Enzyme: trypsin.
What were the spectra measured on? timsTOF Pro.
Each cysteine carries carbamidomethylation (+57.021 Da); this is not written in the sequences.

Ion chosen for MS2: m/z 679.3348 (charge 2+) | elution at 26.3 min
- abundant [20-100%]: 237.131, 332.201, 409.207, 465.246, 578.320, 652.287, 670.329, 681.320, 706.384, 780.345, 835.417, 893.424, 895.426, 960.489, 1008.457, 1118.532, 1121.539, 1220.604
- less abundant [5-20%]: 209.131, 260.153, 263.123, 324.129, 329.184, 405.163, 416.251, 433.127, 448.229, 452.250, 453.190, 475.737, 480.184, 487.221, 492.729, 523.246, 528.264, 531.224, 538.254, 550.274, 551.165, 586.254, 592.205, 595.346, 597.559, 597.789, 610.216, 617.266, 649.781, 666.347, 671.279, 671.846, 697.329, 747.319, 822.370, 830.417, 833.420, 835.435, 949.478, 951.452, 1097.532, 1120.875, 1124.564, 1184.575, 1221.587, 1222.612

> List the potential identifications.
  HVLDLQENFDK - very high

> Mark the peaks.
237.13  b2
332.20  b3-H2O
409.21  y3
465.25  b4
523.25  y4
578.32  b5
652.29  y5
670.33  parent-H2O 2+
706.38  b6
780.35  y6
835.44  b7
893.42  y7
949.48  b8
1008.46  y8
1121.54  y9
1220.60  y10